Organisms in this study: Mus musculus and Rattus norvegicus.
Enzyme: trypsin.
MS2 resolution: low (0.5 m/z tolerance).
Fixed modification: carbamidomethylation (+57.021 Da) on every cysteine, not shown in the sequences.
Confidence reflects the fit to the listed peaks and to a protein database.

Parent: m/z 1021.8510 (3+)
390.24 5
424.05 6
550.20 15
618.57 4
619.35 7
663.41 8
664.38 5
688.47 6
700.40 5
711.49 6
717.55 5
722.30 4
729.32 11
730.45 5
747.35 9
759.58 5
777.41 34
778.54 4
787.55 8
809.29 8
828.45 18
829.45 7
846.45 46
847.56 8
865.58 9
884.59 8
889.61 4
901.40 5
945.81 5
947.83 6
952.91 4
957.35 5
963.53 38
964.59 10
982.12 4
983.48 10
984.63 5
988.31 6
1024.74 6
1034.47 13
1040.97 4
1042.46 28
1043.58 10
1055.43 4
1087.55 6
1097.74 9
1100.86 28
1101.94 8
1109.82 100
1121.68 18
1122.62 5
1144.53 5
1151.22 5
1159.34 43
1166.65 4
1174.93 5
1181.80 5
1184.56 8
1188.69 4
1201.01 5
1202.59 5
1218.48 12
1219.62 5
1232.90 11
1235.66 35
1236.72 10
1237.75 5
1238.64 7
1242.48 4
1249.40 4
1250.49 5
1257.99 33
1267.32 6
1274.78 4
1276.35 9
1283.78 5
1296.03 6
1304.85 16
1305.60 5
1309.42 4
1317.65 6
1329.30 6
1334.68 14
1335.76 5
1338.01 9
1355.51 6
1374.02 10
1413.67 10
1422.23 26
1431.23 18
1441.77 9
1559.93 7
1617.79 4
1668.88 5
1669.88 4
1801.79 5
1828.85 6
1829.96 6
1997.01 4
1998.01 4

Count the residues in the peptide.
The peptide has 28 residues.

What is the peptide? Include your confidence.
EVVQGSFVPVPSFWGLVNSAWNLCSVGK, probability 0.99

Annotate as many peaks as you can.
390.24 y4, 550.20 y5, 663.41 y6, 729.32 b7-H2O, 747.35 b7, 777.41 y7, 778.54 y7 13C, 809.29 b15^2+, 828.45 b8-H2O, 846.45 b8, 847.56 b8 13C, 865.58 b16^2+, 963.53 y8, 964.59 y8 13C, 1034.47 y9, 1042.46 b10, 1043.58 b10 13C, 1100.86 y20-H2O^2+, 1109.82 y20^2+, 1121.68 y10 or b11-H2O, 1159.34 y21^2+, 1218.48 y11-NH3, 1219.62 y11-NH3 13C, 1232.90 y22^2+, 1235.66 y11, 1236.72 y11 13C, 1257.99 b23^2+, 1276.35 y23^2+, 1304.85 y24^2+, 1317.65 y12-NH3, 1334.68 y12, 1335.76 y12 13C, 1338.01 b24^2+, 1559.93 b14, 1828.85 b17, 1829.96 b17 13C

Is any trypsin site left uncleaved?
No missed cleavages.

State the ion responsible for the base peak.
Identity of m/z 1109.82: y20^2+ - the last 20 residues (PVPSFWGLVNSAWNLCSVGK), charge 2+.

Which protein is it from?
Carbonic anhydrase-related protein 10 (Ca10, P61215, Mus musculus), residues 37 to 64 (shared; other genes: 3).

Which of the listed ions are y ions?
y4, y5, y6, y7, y8, y9, y11, y12, y20, y21, y22, y23 and y24.